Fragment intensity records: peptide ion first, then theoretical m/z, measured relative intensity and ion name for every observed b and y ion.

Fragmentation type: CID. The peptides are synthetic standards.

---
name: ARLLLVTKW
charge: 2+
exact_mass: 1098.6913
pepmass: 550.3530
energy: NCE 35
masses: [205.0972, 228.1455, 267.1577, 284.2025, 333.1921, 341.2296, 380.2418, 384.2605, 434.2398, 454.3136, 514.8344, 533.3082, 567.3977, 646.3923, 666.4661, 759.4763, 767.5138, 872.5604, 895.6088]
heights: [24, 2, 1, 1, 14, 3, 1, 2, 17, 9, 5, 27, 23, 4, 100, 16, 88, 3, 57]
ann: ["y(1)", "b(2)", "y(4)++", "b(5)++", "y(2)", "b(3)", "y(6)++", "b(7)++", "y(3)", "b(4)", "y(8)++", "y(4)", "b(5)", "y(5)", "b(6)", "y(6)", "b(7)", "y(7)", "b(8)"]

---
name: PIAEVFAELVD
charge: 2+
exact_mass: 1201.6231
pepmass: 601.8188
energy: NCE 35
masses: [211.1441, 233.1132, 282.1812, 346.1973, 411.2238, 475.2399, 510.2922, 546.2770, 657.3607, 693.3454, 728.3978, 792.4138, 857.4404, 921.4564, 970.5244, 992.4935, 1069.5928]
heights: [11, 17, 14, 16, 4, 29, 24, 100, 32, 27, 40, 3, 41, 11, 88, 16, 12]
ann: ["b(2)", "y(2)", "b(3)", "y(3)", "b(4)", "y(4)", "b(5)", "y(5)", "b(6)", "y(6)", "b(7)", "y(7)", "b(8)", "y(8)", "b(9)", "y(9)", "b(10)"]

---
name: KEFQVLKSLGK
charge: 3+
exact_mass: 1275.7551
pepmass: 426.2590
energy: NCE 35
masses: [147.1128, 159.1128, 202.6288, 203.1103, 204.1343, 258.1448, 266.6763, 267.1396, 317.2183, 323.2183, 372.7525, 373.2158, 404.2504, 405.2133, 436.7818, 437.2633, 480.7793, 510.3160, 532.3453, 533.2719, 537.3213, 565.8320, 574.8373, 632.3402, 645.4294, 744.4978, 745.4243, 872.5564, 873.5193, 960.5513, 1019.6248]
heights: [4, 1, 1, 1, 5, 5, 5, 5, 4, 9, 4, 4, 30, 11, 4, 4, 1, 71, 37, 20, 2, 31, 100, 16, 21, 9, 13, 2, 2, 1, 1]
ann: ["y(1)", "y(3)++", "y(4)++", "b(3)++", "y(2)", "b(2)", "y(5)++", "b(4)++", "y(3)", "y(6)++", "y(7)++", "b(6)++", "y(4)", "b(3)", "y(8)++", "b(7)++", "b(8)++", "y(9)++", "y(5)", "b(4)", "b(9)++", "b(10)++", "y(10)++", "b(5)", "y(6)", "y(7)", "b(6)", "y(8)", "b(7)", "b(8)", "y(9)"]

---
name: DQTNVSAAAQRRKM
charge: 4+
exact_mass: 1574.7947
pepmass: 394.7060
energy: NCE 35
masses: [145.4230, 150.0583, 197.4567, 240.1429, 244.0928, 278.1533, 287.5009, 311.1800, 340.1907, 345.1405, 359.7107, 373.2135, 395.2292, 411.2278, 430.7478, 434.2544, 444.9103, 459.1834, 466.2664, 476.2552, 509.7824, 558.2518, 559.3166, 590.3555, 616.3380, 645.2839, 649.8316, 716.3210, 718.4141, 789.4512]
heights: [1, 1, 1, 1, 6, 1, 2, 7, 28, 1, 1, 70, 1, 1, 25, 1, 40, 18, 89, 2, 100, 15, 8, 1, 1, 1, 1, 1, 1, 1]
ann: ["y(3)+++", "y(1)", "y(4)+++", "y(5)+++", "b(2)", "y(2)", "y(7)+++", "y(8)+++", "y(9)+++", "b(3)", "y(5)++", "y(10)+++", "y(6)++", "y(11)+++", "y(7)++", "y(3)", "y(12)+++", "b(4)", "y(8)++", "b(13)+++", "y(9)++", "b(5)", "y(10)++", "y(4)", "y(11)++", "b(6)", "b(12)++", "b(7)", "y(5)", "y(6)"]